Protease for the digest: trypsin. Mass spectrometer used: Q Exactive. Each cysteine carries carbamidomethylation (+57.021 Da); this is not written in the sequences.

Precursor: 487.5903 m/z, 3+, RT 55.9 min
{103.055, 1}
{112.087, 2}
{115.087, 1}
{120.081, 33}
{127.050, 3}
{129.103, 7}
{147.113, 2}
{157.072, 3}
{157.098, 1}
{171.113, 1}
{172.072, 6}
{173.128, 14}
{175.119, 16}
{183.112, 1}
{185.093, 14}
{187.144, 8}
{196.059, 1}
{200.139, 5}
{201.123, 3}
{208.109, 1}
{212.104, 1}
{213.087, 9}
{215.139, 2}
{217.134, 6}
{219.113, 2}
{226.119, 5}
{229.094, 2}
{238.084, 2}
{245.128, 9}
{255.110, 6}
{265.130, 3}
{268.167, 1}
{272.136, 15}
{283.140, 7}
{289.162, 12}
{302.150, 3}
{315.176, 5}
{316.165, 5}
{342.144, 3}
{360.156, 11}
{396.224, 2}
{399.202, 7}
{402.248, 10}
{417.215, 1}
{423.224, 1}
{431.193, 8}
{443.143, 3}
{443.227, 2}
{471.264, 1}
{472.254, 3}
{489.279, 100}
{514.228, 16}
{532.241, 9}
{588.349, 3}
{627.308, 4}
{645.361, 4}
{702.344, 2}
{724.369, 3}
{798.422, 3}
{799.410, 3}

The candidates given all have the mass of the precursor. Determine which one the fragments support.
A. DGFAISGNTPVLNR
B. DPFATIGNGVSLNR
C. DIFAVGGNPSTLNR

B (DPFATIGNGVSLNR). b and y ions that find a matching peak: 3 for A, 10 for B and 3 for C.

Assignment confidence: 99%
Peaks accounted for:
m/z 112.09: immonium R-NH3
m/z 120.08: immonium F
m/z 129.10: internal GV-CO
m/z 157.10: internal GV
m/z 171.11: internal IG
m/z 172.07: internal GN
m/z 173.13: internal SL-CO
m/z 175.12: y1
m/z 183.11: internal SL-H2O
m/z 185.09: a2
m/z 187.14: internal TI-CO
m/z 201.12: internal SL
m/z 213.09: b2
m/z 215.14: internal TI
m/z 217.13: internal PF-CO
m/z 219.11: internal FA
m/z 229.09: internal GNG
m/z 245.13: internal PF
m/z 272.14: y2-NH3
m/z 289.16: y2
m/z 316.17: internal PFA
m/z 342.14: b3-H2O
m/z 360.16: b3
m/z 402.25: y3
m/z 417.22: internal PFAT
m/z 431.19: b4
m/z 471.26: y4-H2O
m/z 472.25: y4-NH3
m/z 489.28: y4
m/z 514.23: b5-H2O
m/z 532.24: b5
m/z 588.35: y5
m/z 627.31: b6-H2O
m/z 702.34: b7
m/z 798.42: y8-H2O
m/z 799.41: y8-NH3